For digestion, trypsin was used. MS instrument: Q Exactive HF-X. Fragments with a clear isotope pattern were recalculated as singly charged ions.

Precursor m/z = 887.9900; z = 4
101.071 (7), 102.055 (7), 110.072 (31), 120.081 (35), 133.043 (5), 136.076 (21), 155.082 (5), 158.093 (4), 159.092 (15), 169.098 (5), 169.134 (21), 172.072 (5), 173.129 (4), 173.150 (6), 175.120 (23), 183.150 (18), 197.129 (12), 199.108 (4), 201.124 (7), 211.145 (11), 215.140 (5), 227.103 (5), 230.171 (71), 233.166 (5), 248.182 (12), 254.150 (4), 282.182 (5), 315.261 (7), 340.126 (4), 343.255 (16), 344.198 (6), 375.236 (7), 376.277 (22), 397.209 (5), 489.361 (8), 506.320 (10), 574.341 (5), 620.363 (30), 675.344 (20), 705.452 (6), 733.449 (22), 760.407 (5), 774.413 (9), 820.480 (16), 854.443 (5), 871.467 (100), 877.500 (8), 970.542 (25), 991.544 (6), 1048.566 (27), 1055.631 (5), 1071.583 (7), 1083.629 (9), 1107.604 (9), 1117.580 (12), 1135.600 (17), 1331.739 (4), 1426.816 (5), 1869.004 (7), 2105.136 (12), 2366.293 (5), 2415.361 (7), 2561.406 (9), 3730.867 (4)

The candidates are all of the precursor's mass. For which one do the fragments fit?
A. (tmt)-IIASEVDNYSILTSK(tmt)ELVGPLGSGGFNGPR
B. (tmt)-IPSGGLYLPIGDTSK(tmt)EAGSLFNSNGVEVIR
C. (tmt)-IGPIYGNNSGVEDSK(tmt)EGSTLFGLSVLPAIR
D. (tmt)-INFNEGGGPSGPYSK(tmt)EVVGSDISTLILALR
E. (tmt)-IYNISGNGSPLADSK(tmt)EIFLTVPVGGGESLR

E
How many b and y ions match? 3 for A, 3 for B, 2 for C, 2 for D and 18 for E.

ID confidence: 99%
What each peak is: 175.120 is y1, 375.236 is y3, 675.344 is y7, 774.413 is y8, 871.467 is y9, 970.542 is y10, 1071.583 is y11, 1331.739 is y13, 343.255 is b1, 506.320 is b2, 620.363 is b3, 733.449 is b4, 820.480 is b5, 877.500 is b6, 991.544 is b7, 1048.566 is b8, 1135.600 is b9, 2105.136 is b16, 158.093 is y1-NH3, 854.443 is y9-NH3, 1426.816 is y14-H2O, 1117.580 is b9-H2O, 2561.406 is b20-H2O, 315.261 is a1, 705.452 is a4, 1107.604 is a9, 169.134 is VP-CO internal, 172.072 is GN internal, 173.129 is IS-CO internal, 183.150 is PL-CO internal, 197.129 is VP internal, 201.124 is IS internal, 211.145 is PL internal, 215.140 is LT internal, 254.150 is PVG internal, 282.182 is PLA internal, 397.209 is PLAD internal, 574.341 is SK(tmt)E internal, 102.055 is Imm-E, 120.081 is Imm-F, 136.076 is Imm-Y, 230.171 is whole tag